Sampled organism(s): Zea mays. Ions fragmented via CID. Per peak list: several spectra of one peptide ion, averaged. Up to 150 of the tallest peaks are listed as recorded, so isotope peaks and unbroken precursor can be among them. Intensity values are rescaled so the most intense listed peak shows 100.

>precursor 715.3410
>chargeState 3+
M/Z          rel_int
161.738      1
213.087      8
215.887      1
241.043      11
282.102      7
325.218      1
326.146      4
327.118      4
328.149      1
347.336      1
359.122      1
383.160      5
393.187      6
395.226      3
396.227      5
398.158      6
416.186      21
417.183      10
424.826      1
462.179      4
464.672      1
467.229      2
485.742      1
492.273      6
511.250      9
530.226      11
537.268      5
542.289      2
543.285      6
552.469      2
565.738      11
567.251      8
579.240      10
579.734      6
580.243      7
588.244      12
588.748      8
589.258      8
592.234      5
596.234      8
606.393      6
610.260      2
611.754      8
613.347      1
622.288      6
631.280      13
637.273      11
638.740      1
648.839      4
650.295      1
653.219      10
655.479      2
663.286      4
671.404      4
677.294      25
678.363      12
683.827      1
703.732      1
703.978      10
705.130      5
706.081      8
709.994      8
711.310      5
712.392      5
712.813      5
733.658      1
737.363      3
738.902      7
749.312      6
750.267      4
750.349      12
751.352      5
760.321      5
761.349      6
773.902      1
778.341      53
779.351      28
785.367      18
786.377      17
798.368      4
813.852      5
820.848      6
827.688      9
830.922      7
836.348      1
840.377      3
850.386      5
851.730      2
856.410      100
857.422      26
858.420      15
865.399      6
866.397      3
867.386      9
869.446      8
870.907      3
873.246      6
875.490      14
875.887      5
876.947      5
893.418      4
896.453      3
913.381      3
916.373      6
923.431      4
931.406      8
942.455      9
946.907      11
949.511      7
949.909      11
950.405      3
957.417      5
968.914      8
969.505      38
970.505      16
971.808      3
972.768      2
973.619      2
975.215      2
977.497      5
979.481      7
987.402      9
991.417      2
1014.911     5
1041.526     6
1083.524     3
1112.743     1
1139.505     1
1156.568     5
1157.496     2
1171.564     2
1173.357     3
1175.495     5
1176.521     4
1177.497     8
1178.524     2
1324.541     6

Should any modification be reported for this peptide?
No, none to report.

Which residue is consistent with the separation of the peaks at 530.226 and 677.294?
The gap is 147.068, which matches phenylalanine (F), residue mass 147.068.

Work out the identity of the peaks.
395.226: y(3), 542.289: y(4), 785.367: y(6), 393.187: y(6)^2, 856.410: y(7), 969.505: y(8), 683.827: y(12)^2, 326.146: b(3), 383.160: b(4), 530.226: b(5), 677.294: b(6), 778.341: b(7), 1175.495: b(11), 588.244: b(11)^2, 760.321: b(7)-18, 1157.496: b(11)-18, 579.240: b(11)-18^2, 579.734: b(11)-17^2, 750.349: a(7), 398.158: internal PDNA, 511.250: internal PDNAI, 580.243: b(11)-17^2 iso1, 588.748: b(11)^2 iso1, 589.258: b(11)^2 iso2, 751.352: a(7) iso1, 779.351: b(7) iso1, 786.377: y(6) iso1, 857.422: y(7) iso1, 858.420: y(7) iso2, 970.505: y(8) iso1

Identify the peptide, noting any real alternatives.
1. TSHGFFTPDNAIANEFFTK, probability 99%

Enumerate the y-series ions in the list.
y3, y4, y6, y7, y8 and y12.